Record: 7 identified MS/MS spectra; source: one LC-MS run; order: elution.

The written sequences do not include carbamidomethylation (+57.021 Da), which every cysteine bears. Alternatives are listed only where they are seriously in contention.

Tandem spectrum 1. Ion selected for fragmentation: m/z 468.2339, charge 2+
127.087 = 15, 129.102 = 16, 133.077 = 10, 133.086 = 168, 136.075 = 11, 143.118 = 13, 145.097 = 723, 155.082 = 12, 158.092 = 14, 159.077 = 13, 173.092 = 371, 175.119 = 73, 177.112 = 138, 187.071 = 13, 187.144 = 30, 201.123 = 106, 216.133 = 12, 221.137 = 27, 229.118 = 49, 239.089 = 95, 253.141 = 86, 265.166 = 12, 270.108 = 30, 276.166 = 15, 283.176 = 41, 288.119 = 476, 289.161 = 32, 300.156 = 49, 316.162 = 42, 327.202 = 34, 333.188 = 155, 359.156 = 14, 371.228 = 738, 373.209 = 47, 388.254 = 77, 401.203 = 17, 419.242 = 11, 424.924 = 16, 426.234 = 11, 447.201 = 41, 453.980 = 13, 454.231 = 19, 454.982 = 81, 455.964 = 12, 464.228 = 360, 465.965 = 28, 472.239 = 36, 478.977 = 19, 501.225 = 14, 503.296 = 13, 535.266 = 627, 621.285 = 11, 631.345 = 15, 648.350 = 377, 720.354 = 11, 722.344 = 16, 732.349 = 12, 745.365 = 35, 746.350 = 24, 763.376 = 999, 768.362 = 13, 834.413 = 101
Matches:
1) TADLAMGTR: almost certain
Intensity explained: 72%
Fragment ions:
127.087 = 15 unassigned, 129.102 = 16 unassigned, 133.077 = 10 unassigned, 133.086 = 168 unassigned, 136.075 = 11 unassigned, 143.118 = 13 unassigned, 145.097 = 723 a2, 155.082 = 12 b2-H2O, 158.092 = 14 y1-NH3, 159.077 = 13 int GT, 173.092 = 371 b2, 175.119 = 73 y1, 177.112 = 138 unassigned, 187.071 = 13 int AD, 187.144 = 30 unassigned, 201.123 = 106 int DL-CO, 216.133 = 12 unassigned, 221.137 = 27 unassigned, 229.118 = 49 int DL, 239.089 = 95 unassigned, 253.141 = 86 unassigned, 265.166 = 12 unassigned, 270.108 = 30 b3-H2O, 276.166 = 15 y2, 283.176 = 41 unassigned, 288.119 = 476 b3, 289.161 = 32 unassigned, 300.156 = 49 int ADL, 316.162 = 42 y3-NH3, 327.202 = 34 unassigned, 333.188 = 155 y3, 359.156 = 14 unassigned, 371.228 = 738 unassigned, 373.209 = 47 a4, 388.254 = 77 unassigned, 401.203 = 17 b4, 419.242 = 11 unassigned, 424.924 = 16 unassigned, 426.234 = 11 unassigned, 447.201 = 41 y4-NH3, 453.980 = 13 unassigned, 454.231 = 19 b5-H2O, 454.982 = 81 unassigned, 455.964 = 12 unassigned, 464.228 = 360 y4, 465.965 = 28 unassigned, 472.239 = 36 b5, 478.977 = 19 unassigned, 501.225 = 14 unassigned, 503.296 = 13 unassigned, 535.266 = 627 y5, 621.285 = 11 unassigned, 631.345 = 15 unassigned, 648.350 = 377 y6, 720.354 = 11 unassigned, 722.344 = 16 unassigned, 732.349 = 12 unassigned, 745.365 = 35 y7-H2O, 746.350 = 24 y7-NH3, 763.376 = 999 y7, 768.362 = 13 unassigned, 834.413 = 101 y8

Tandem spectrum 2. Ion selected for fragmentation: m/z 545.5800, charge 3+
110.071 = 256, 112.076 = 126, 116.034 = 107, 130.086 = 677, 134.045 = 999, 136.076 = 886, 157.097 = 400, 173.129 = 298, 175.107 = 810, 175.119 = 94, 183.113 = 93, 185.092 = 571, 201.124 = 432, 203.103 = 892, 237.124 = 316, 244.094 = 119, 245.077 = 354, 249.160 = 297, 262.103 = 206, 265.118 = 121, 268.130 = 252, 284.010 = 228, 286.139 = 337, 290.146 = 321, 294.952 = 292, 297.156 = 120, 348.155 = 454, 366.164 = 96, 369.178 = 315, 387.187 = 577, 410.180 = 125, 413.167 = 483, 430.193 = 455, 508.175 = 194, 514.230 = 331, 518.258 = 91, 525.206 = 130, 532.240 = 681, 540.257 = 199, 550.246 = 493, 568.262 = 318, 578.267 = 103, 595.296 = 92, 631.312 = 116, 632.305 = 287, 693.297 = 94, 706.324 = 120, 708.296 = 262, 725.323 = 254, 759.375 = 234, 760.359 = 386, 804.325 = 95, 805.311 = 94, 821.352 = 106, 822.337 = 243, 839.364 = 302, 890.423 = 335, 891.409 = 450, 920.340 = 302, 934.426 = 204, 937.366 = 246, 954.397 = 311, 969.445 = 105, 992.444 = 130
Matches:
1) TTTTYLDNGTHPAQD: almost certain
Intensity explained: 56%
Fragment ions:
110.071 = 256 imm(H), 112.076 = 126 unassigned, 116.034 = 107 y1-H2O, 130.086 = 677 unassigned, 134.045 = 999 y1, 136.076 = 886 imm(Y), 157.097 = 400 unassigned, 173.129 = 298 unassigned, 175.107 = 810 a2, 175.119 = 94 unassigned, 183.113 = 93 unassigned, 185.092 = 571 b2-H2O, 201.124 = 432 unassigned, 203.103 = 892 b2, 237.124 = 316 int TY-CO, 244.094 = 119 y2-H2O, 245.077 = 354 y2-NH3, 249.160 = 297 unassigned, 262.103 = 206 y2, 265.118 = 121 int TY, 268.130 = 252 unassigned, 284.010 = 228 unassigned, 286.139 = 337 b3-H2O, 290.146 = 321 unassigned, 294.952 = 292 unassigned, 297.156 = 120 int PAQ, 348.155 = 454 int TTY-H2O, 366.164 = 96 int TTY, 369.178 = 315 unassigned, 387.187 = 577 b4-H2O, 410.180 = 125 int NGTH, 413.167 = 483 y4-NH3, 430.193 = 455 y4, 508.175 = 194 unassigned, 514.230 = 331 unassigned, 518.258 = 91 unassigned, 525.206 = 130 unassigned, 532.240 = 681 unassigned, 540.257 = 199 unassigned, 550.246 = 493 b5-H2O, 568.262 = 318 b5, 578.267 = 103 unassigned, 595.296 = 92 unassigned, 631.312 = 116 unassigned, 632.305 = 287 unassigned, 693.297 = 94 unassigned, 706.324 = 120 unassigned, 708.296 = 262 y7-NH3, 725.323 = 254 y7, 759.375 = 234 unassigned, 760.359 = 386 unassigned, 804.325 = 95 unassigned, 805.311 = 94 unassigned, 821.352 = 106 y8-H2O, 822.337 = 243 y8-NH3, 839.364 = 302 y8, 890.423 = 335 unassigned, 891.409 = 450 unassigned, 920.340 = 302 unassigned, 934.426 = 204 unassigned, 937.366 = 246 y9-NH3, 954.397 = 311 y9, 969.445 = 105 unassigned, 992.444 = 130 unassigned

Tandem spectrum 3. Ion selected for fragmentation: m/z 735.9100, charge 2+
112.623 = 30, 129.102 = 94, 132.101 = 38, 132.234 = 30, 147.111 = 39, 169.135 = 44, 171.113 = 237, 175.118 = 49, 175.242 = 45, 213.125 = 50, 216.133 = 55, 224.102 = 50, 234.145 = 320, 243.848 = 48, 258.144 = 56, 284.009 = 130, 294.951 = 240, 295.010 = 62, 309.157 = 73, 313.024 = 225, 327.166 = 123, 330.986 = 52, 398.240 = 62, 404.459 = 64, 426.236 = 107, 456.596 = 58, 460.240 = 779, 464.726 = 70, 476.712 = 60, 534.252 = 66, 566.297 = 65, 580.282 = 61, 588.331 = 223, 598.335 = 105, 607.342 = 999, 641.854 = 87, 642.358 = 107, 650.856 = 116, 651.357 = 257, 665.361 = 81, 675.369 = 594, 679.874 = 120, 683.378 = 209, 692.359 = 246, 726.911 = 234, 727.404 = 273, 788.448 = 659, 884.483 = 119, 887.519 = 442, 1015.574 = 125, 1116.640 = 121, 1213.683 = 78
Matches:
1) LGSPTQVISKPESK: almost certain
Intensity explained: 74%
Fragment ions:
112.623 = 30 unassigned, 129.102 = 94 y1-H2O, 132.101 = 38 unassigned, 132.234 = 30 unassigned, 147.111 = 39 y1, 169.135 = 44 unassigned, 171.113 = 237 b2, 175.118 = 49 unassigned, 175.242 = 45 unassigned, 213.125 = 50 unassigned, 216.133 = 55 y2-H2O, 224.102 = 50 unassigned, 234.145 = 320 y2, 243.848 = 48 unassigned, 258.144 = 56 b3, 284.009 = 130 unassigned, 294.951 = 240 unassigned, 295.010 = 62 unassigned, 309.157 = 73 int PTQ-H2O, 313.024 = 225 unassigned, 327.166 = 123 int PTQ, 330.986 = 52 unassigned, 398.240 = 62 unassigned, 404.459 = 64 unassigned, 426.236 = 107 int PTQV, 456.596 = 58 unassigned, 460.240 = 779 y4, 464.726 = 70 unassigned, 476.712 = 60 unassigned, 534.252 = 66 unassigned, 566.297 = 65 b6-H2O, 580.282 = 61 unassigned, 588.331 = 223 y5, 598.335 = 105 y11-H2O^2+, 607.342 = 999 y11^2+, 641.854 = 87 y12-H2O^2+, 642.358 = 107 y12-NH3^2+, 650.856 = 116 y12^2+, 651.357 = 257 unassigned, 665.361 = 81 b7-H2O, 675.369 = 594 y6, 679.874 = 120 unassigned, 683.378 = 209 b7, 692.359 = 246 unassigned, 726.911 = 234 p-H2O^2+, 727.404 = 273 p-NH3^2+, 788.448 = 659 y7, 884.483 = 119 unassigned, 887.519 = 442 y8, 1015.574 = 125 y9, 1116.640 = 121 y10, 1213.683 = 78 y11

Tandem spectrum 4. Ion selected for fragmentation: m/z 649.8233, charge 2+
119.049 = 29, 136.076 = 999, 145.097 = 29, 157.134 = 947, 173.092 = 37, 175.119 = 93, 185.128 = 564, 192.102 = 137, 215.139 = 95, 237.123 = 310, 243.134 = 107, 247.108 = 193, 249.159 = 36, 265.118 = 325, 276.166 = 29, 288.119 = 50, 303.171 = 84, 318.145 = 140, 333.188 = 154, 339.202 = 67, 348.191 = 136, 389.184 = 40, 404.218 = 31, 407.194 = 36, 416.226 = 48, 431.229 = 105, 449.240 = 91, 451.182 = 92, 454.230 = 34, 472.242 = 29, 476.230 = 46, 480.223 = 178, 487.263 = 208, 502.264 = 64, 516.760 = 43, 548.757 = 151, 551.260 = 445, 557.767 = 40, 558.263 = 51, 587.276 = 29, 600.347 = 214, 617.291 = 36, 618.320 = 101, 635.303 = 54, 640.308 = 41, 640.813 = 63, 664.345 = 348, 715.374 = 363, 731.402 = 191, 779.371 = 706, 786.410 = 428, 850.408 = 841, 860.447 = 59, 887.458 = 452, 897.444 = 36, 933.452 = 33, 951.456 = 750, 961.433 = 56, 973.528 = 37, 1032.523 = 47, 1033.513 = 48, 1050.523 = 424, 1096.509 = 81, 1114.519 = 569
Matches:
1) AIYTADLAM(+15.99)GTR: almost certain
Intensity explained: 87%
Fragment ions:
119.049 = 29 unassigned, 136.076 = 999 imm(Y), 145.097 = 29 int TA-CO, 157.134 = 947 a2, 173.092 = 37 int TA, 175.119 = 93 y1, 185.128 = 564 b2, 192.102 = 137 unassigned, 215.139 = 95 unassigned, 237.123 = 310 int YT-CO, 243.134 = 107 unassigned, 247.108 = 193 int YT-H2O, 249.159 = 36 unassigned, 265.118 = 325 int YT, 276.166 = 29 y2, 288.119 = 50 int TAD, 303.171 = 84 unassigned, 318.145 = 140 unassigned, 333.188 = 154 y3, 339.202 = 67 unassigned, 348.191 = 136 b3, 389.184 = 40 int LAM(+15.99)G, 404.218 = 31 unassigned, 407.194 = 36 unassigned, 416.226 = 48 y4-CH4SO, 431.229 = 105 b4-H2O, 449.240 = 91 b4, 451.182 = 92 int YTAD, 454.230 = 34 unassigned, 472.242 = 29 unassigned, 476.230 = 46 y9^2+, 480.223 = 178 y4, 487.263 = 208 y5-CH4SO, 502.264 = 64 b5-H2O, 516.760 = 43 unassigned, 548.757 = 151 y10-H2O^2+, 551.260 = 445 y5, 557.767 = 40 y10^2+, 558.263 = 51 unassigned, 587.276 = 29 unassigned, 600.347 = 214 y6-CH4SO, 617.291 = 36 b6-H2O, 618.320 = 101 unassigned, 635.303 = 54 b6, 640.308 = 41 unassigned, 640.813 = 63 p-H2O^2+, 664.345 = 348 y6, 715.374 = 363 y7-CH4SO, 731.402 = 191 unassigned, 779.371 = 706 y7, 786.410 = 428 y8-CH4SO, 850.408 = 841 y8, 860.447 = 59 unassigned, 887.458 = 452 y9-CH4SO, 897.444 = 36 unassigned, 933.452 = 33 y9-H2O, 951.456 = 750 y9, 961.433 = 56 unassigned, 973.528 = 37 unassigned, 1032.523 = 47 unassigned, 1033.513 = 48 unassigned, 1050.523 = 424 y10-CH4SO, 1096.509 = 81 y10-H2O, 1114.519 = 569 y10

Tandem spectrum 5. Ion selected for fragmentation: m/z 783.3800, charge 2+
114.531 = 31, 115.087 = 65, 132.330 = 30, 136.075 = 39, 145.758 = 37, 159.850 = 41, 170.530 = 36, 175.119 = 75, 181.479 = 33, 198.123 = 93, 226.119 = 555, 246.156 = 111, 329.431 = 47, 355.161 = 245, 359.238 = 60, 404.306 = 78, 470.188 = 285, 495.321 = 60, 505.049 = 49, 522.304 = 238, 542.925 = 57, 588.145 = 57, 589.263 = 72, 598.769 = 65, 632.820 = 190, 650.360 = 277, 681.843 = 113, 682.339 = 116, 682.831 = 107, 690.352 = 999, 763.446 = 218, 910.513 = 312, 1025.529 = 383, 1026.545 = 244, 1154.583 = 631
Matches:
1) DAPQEDFIQYIAR: almost certain
Intensity explained: 75%
Fragment ions:
114.531 = 31 unassigned, 115.087 = 65 unassigned, 132.330 = 30 unassigned, 136.075 = 39 imm(Y), 145.758 = 37 unassigned, 159.850 = 41 unassigned, 170.530 = 36 unassigned, 175.119 = 75 y1, 181.479 = 33 unassigned, 198.123 = 93 int PQ-CO, 226.119 = 555 int PQ, 246.156 = 111 y2, 329.431 = 47 unassigned, 355.161 = 245 int PQE, 359.238 = 60 y3, 404.306 = 78 unassigned, 470.188 = 285 int PQED, 495.321 = 60 unassigned, 505.049 = 49 unassigned, 522.304 = 238 y4, 542.925 = 57 unassigned, 588.145 = 57 unassigned, 589.263 = 72 unassigned, 598.769 = 65 unassigned, 632.820 = 190 y10-H2O^2+, 650.360 = 277 y5, 681.843 = 113 y11-NH3^2+, 682.339 = 116 y11-NH3^2+ isotope, 682.831 = 107 unassigned, 690.352 = 999 y11^2+, 763.446 = 218 y6, 910.513 = 312 y7, 1025.529 = 383 unassigned, 1026.545 = 244 unassigned, 1154.583 = 631 y9

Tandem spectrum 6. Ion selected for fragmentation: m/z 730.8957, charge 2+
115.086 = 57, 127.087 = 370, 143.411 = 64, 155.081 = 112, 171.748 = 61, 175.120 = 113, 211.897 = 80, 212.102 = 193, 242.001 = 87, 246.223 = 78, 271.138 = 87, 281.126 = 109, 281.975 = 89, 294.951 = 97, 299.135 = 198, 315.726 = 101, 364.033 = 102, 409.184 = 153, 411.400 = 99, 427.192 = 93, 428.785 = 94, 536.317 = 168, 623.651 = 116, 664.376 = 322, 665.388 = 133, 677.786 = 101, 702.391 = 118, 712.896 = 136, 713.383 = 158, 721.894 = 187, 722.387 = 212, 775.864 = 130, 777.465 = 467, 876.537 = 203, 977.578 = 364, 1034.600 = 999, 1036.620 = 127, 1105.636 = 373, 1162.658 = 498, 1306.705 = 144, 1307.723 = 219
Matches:
1) GPGSGAGTVLQFLTR: almost certain
Intensity explained: 72%
Fragment ions:
115.086 = 57 unassigned, 127.087 = 370 a2, 143.411 = 64 unassigned, 155.081 = 112 b2, 171.748 = 61 unassigned, 175.120 = 113 y1, 211.897 = 80 unassigned, 212.102 = 193 b3, 242.001 = 87 unassigned, 246.223 = 78 unassigned, 271.138 = 87 a4, 281.126 = 109 b4-H2O, 281.975 = 89 unassigned, 294.951 = 97 unassigned, 299.135 = 198 b4, 315.726 = 101 unassigned, 364.033 = 102 unassigned, 409.184 = 153 b6-H2O, 411.400 = 99 unassigned, 427.192 = 93 b6, 428.785 = 94 unassigned, 536.317 = 168 y4, 623.651 = 116 unassigned, 664.376 = 322 y5, 665.388 = 133 unassigned, 677.786 = 101 unassigned, 702.391 = 118 y14^2+, 712.896 = 136 unassigned, 713.383 = 158 unassigned, 721.894 = 187 p-H2O^2+, 722.387 = 212 p-NH3^2+, 775.864 = 130 unassigned, 777.465 = 467 y6, 876.537 = 203 y7, 977.578 = 364 y8, 1034.600 = 999 y9, 1036.620 = 127 unassigned, 1105.636 = 373 y10, 1162.658 = 498 y11, 1306.705 = 144 y13, 1307.723 = 219 unassigned

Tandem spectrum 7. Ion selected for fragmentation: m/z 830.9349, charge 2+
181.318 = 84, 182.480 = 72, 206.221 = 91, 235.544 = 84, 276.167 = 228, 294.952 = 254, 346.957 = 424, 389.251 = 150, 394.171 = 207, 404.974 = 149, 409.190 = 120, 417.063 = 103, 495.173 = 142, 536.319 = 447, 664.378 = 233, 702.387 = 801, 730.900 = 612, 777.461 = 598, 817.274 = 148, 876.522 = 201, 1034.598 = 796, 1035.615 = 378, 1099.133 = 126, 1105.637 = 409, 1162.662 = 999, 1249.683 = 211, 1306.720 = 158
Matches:
1) EAGPGSGAGTVLQFLTR: almost certain
Intensity explained: 74%
Fragment ions:
181.318 = 84 unassigned, 182.480 = 72 unassigned, 206.221 = 91 unassigned, 235.544 = 84 unassigned, 276.167 = 228 y2, 294.952 = 254 unassigned, 346.957 = 424 unassigned, 389.251 = 150 y3, 394.171 = 207 b5-H2O, 404.974 = 149 unassigned, 409.190 = 120 unassigned, 417.063 = 103 unassigned, 495.173 = 142 unassigned, 536.319 = 447 y4, 664.378 = 233 y5, 702.387 = 801 y14^2+, 730.900 = 612 y15^2+, 777.461 = 598 y6, 817.274 = 148 unassigned, 876.522 = 201 y7, 1034.598 = 796 y9, 1035.615 = 378 unassigned, 1099.133 = 126 unassigned, 1105.637 = 409 y10, 1162.662 = 999 y11, 1249.683 = 211 y12, 1306.720 = 158 y13

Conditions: This sample is of Homo sapiens origin. The data were collected using HCD fragmentation.